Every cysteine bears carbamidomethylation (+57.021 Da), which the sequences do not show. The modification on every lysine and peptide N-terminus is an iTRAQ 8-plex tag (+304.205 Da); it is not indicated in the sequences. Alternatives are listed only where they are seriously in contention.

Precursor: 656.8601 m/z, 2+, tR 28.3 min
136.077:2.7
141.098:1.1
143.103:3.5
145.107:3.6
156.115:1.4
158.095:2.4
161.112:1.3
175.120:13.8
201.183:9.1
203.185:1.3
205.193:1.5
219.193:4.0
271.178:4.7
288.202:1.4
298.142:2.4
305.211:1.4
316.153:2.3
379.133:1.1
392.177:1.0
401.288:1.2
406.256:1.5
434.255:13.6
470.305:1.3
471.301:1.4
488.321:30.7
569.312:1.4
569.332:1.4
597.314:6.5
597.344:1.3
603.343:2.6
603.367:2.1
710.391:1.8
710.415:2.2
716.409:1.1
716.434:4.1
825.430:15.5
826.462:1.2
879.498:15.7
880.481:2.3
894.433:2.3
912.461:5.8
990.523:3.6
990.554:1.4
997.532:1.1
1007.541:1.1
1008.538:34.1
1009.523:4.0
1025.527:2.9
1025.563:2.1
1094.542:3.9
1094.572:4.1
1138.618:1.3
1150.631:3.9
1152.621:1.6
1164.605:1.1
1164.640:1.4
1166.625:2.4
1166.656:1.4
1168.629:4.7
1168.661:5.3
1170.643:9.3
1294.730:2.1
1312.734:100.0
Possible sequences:
1. EYLDSLIR - 0.99
Mods: only the fixed ones
Formula: C52[13C]7H97N14[15N]O18
Precursor mass error: -21.7 ppm
Bond coverage: 7 of 7
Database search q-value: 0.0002
Observed mass: 1311.706 Da
Order not fixed by the main ion series: none
Annotation: 136.08: imm. Y, 158.10: y1-17, 175.12: y1, 271.18: y2-17, 288.20: y2, 305.21: whole tag, 316.15: internal-LDS, 401.29: y3, 406.26: a1, 434.26: b1, 470.31: y4-18, 471.30: y4-17, 488.32: y4, 569.33: a2, 597.31: b2, 603.34: y5, 710.39: b3, 716.43: y6, 825.43: b4, 879.50: y7, 894.43: b5-18, 912.46: b5, 1007.54: b6-18, 1025.56: b6, 1138.62: b7, 1312.73: prec

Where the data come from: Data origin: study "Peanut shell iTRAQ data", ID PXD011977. The sample is from Arachis hypogaea. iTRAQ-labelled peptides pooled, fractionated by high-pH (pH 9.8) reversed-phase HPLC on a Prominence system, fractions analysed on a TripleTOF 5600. Recorded for this sample: run type: fraction series; material: shell; extract: high-pH reversed-phase peptide fraction; itraq channels: mixed treatment conditions. Digestion: trypsin. Mass spectrometer used: TripleTOF 5600.